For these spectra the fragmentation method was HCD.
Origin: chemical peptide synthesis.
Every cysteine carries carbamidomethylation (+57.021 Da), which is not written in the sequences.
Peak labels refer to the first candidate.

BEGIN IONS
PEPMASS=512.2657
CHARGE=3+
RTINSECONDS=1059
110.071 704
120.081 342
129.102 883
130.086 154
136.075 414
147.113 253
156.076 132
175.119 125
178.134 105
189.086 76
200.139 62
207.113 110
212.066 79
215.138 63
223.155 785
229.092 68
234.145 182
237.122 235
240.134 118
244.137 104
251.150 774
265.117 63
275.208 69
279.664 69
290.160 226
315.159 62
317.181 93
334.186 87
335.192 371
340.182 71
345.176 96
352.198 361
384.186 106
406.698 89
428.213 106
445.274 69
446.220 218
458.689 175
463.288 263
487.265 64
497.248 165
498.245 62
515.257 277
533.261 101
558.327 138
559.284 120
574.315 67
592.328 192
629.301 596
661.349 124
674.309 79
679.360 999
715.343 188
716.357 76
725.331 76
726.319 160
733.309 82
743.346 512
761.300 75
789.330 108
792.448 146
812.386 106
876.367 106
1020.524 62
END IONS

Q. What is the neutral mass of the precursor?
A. 1533.775 Da [(m/z − 1.00728) × 3].

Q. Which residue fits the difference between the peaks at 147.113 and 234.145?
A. The interval measures 87.032 and matches serine (S), residue mass 87.032.

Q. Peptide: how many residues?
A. A total of 13 residues.

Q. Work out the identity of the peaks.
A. 147.113 = y(1), 234.145 = y(2), 335.192 = y(3), 463.288 = y(4), 592.328 = y(5), 679.360 = y(6), 340.182 = y(6)++, 792.448 = y(7), 1020.524 = y(9), 251.150 = b(2), 352.198 = b(3), 515.257 = b(4), 629.301 = b(5), 315.159 = b(5)++, 743.346 = b(6), 129.102 = y(1)-H2O, 130.086 = y(1)-NH3, 317.181 = y(3)-H2O, 445.274 = y(4)-H2O, 574.315 = y(5)-H2O, 661.349 = y(6)-H2O, 334.186 = b(3)-H2O, 497.248 = b(4)-H2O, 725.331 = b(6)-H2O, 726.319 = b(6)-NH3, 223.155 = a(2), 487.265 = a(4), 189.086 = internal TS, 215.138 = internal IT, 229.092 = internal NN, 237.122 = internal TY-CO, 265.117 = internal TY, 345.176 = internal SEK, 446.220 = internal SEKT, 110.071 = immonium H, 136.075 = immonium Y

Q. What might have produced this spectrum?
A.
1. HITYNNLSEKTSK (confidence 99%)

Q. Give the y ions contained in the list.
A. y1, y2, y3, y4, y5, y6, y7 and y9.

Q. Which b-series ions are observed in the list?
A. b2, b3, b4, b5 and b6.

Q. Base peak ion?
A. The peak at m/z 679.360 is the ion y(6), which here means the last 6 residues (SEKTSK), charge 1+.

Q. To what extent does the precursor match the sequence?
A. By calculation the m/z is 512.2669, which means an error of -2.2 ppm.